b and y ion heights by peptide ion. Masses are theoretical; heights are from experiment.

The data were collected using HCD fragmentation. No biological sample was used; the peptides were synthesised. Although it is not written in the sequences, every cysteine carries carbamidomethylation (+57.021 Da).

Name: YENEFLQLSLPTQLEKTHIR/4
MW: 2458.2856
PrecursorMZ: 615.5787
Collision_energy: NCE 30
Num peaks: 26
175.119 4 y1
288.203 2 y2
293.113 5 b2
407.156 2 b3
408.235 9 y10+++
425.262 3 y3
445.930 1 y11+++
512.799 3 y8++
526.310 5 y4
536.199 7 b4
563.322 5 y9++
611.849 100 y10++
654.405 6 y5
668.391 17 y11++
683.267 16 b5
711.907 43 y12++
768.449 28 y13++
783.447 7 y6
796.351 8 b6
832.478 6 y14++
889.020 1 y15++
896.531 5 y7
924.410 8 b7
1024.590 3 y8
1125.637 2 y9
1222.690 6 y10

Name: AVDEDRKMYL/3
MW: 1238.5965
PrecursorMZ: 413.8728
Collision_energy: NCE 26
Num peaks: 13
132.102 8 y1
171.113 9 b2
295.165 11 y2
355.705 3 y5++
413.218 6 y6++
477.739 11 y7++
535.253 100 y8++
554.301 1 y4
584.787 36 y9++
710.402 3 y5
825.429 3 y6
954.471 2 y7
1069.498 1 y8

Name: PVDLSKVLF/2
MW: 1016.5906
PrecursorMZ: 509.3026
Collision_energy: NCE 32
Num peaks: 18
166.086 55 y1
197.128 92 b2
279.170 59 y2
312.155 100 b3
320.687 7 b6++
370.221 18 b7++
378.239 3 y3
425.239 33 b4
426.763 27 b8++
506.334 17 y4
512.271 28 b5
593.366 28 y5
640.366 44 b6
706.450 15 y6
739.435 48 b7
821.477 80 y7
852.519 13 b8
920.545 28 y8

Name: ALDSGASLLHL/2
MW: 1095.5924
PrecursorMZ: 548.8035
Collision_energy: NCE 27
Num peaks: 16
185.128 45 b2
269.161 16 y2
300.155 20 b3
382.245 7 y3
387.187 7 b4
444.209 3 b5
456.743 2 y9++
495.329 4 y4
513.285 4 y10++
515.246 2 b6
582.361 16 y5
653.398 10 y6
710.420 26 y7
797.452 38 y8
912.479 100 y9
1025.563 1 y10

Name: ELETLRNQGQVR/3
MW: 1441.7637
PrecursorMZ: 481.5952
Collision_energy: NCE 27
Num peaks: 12
175.119 5 y1
243.134 4 b2
274.187 3 y2
402.246 3 y3
429.239 30 y7++
459.267 18 y4
485.781 39 y8++
536.305 84 y9++
587.326 3 y5
600.826 100 y10++
657.368 8 y11++
701.369 5 y6

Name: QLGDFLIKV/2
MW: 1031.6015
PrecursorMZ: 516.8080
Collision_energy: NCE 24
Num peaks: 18
118.086 14 y1
242.150 21 b2
246.181 100 y2
299.171 1 b3
310.213 2 y5++
359.265 28 y3
396.237 4 y7++
414.198 2 b4
452.779 3 y8++
458.269 8 b8++
472.349 25 y4
619.418 26 y5
674.351 7 b6
734.445 7 y6
787.435 12 b7
791.466 67 y7
904.550 8 y8
915.530 1 b8

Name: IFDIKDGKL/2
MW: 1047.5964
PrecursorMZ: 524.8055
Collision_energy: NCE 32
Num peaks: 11
132.102 8 y1
261.160 25 b2
317.218 14 y3
376.187 36 b3
432.245 19 y4
468.263 56 y8++
560.340 42 y5
673.424 43 y6
732.393 9 b6
788.451 100 y7
935.520 89 y8

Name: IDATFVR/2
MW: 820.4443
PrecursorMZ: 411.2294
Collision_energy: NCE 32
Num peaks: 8
175.119 17 y1
229.118 29 b2
274.187 5 y2
300.155 3 b3
421.256 13 y3
522.303 19 y4
593.341 79 y5
708.367 100 y6

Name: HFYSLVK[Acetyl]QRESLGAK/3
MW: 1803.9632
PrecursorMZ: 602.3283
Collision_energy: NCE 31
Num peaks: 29
147.113 21 y1
218.150 7 y2
275.171 13 y3
285.135 65 b2
388.255 3 y4
448.198 6 b3
475.287 4 y5
529.801 6 y9++
535.230 1 b4
579.336 8 y10++
604.330 2 y6
635.878 9 y11++
648.314 5 b5
665.849 3 b10++
679.394 28 y12++
709.365 8 b11++
747.382 4 b6
760.431 5 y7
760.925 100 y13++
765.907 4 b12++
794.418 18 b13++
829.936 11 b14++
834.459 65 y14++
888.490 7 y8
917.488 1 b7
1058.595 14 y9
1157.664 8 y10
1270.748 2 y11
1357.780 4 y12

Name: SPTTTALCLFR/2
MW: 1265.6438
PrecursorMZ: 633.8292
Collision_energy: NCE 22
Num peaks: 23
175.119 24 y1
185.092 60 b2
286.140 37 b3
322.187 35 y2
387.187 42 b4
435.271 21 y3
440.739 7 y7++
488.235 34 b5
491.263 4 y8++
541.787 41 y9++
559.272 41 b6
590.313 96 y10++
595.302 88 y4
672.356 27 b7
708.386 97 y5
779.423 100 y6
832.387 6 b8
880.471 98 y7
945.471 11 b9
981.519 65 y8
1082.566 54 y9
1092.539 9 b10
1179.619 2 y10

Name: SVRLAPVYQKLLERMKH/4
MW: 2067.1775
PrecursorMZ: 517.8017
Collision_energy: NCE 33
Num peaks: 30
156.077 100 y1
187.108 2 b2
264.169 9 b5++
284.172 1 y2
312.695 49 b6++
343.209 5 b3
362.229 3 b7++
407.224 3 y6++
443.761 2 b8++
449.252 10 y10+++
456.293 5 b4
463.766 7 y7++
514.626 5 y12+++
527.330 62 b5
527.813 17 y8++
571.313 3 y4
591.842 12 y9++
628.033 1 y15+++
628.380 3 b11++
638.377 13 b16+++
673.374 24 y10++
700.356 5 y5
722.908 4 y11++
723.451 37 b7
771.435 12 y12++
813.440 8 y6
886.515 8 b8
926.524 8 y7
1014.573 3 b9
1054.619 3 y8

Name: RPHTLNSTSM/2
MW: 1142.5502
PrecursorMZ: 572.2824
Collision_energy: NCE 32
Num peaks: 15
150.058 66 y1
237.090 100 y2
254.161 97 b2
303.180 11 b5++
338.138 7 y3
360.201 72 b6++
391.220 21 b3
403.717 32 b7++
454.241 6 b8++
492.268 18 b4
605.352 44 b5
719.395 69 b6
806.427 32 b7
907.474 43 b8
994.506 19 b9